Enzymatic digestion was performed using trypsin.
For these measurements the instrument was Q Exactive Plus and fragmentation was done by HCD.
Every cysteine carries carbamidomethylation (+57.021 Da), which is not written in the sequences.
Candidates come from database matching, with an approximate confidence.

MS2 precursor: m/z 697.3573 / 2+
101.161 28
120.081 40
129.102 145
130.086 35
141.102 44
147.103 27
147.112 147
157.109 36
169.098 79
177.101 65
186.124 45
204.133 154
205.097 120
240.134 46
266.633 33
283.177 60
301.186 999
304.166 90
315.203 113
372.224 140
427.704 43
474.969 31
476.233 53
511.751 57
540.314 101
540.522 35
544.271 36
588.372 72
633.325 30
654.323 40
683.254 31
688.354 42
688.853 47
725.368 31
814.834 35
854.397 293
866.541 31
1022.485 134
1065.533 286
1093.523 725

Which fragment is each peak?
y1 +K 147.112
y2 +G 204.133
y3 +P 301.186
y4 +A 372.224
y6 +PA 540.314
b6 654.323
b7 +A 725.368
b8 +E 854.397
b8^2 427.704
b9^2 +P 476.233
b10 +A 1022.485
b10^2 511.751
b11 +A 1093.523
y1-H2O 129.102
y1-NH3 130.086
y2-H2O 186.124
y3-H2O 283.177
a11 1065.533
precursor-H2O^2 688.354
precursor-NH3^2 688.853
internal AP-CO 141.102
internal AP 169.098
internal PAA 240.134

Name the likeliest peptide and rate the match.
RAPEAEAEPAAPGK [very strong]

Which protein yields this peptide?
Pre-mRNA-processing factor 19 (Mp_4g08560, A0AAF6B7T1), residues 153 to 166.

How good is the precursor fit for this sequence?
The deviation from the calculated m/z of 697.3571 is +0.2 ppm.

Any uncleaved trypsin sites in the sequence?
Total missed: 1 (after R1).

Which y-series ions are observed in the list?
y1, y2, y3, y4 and y6.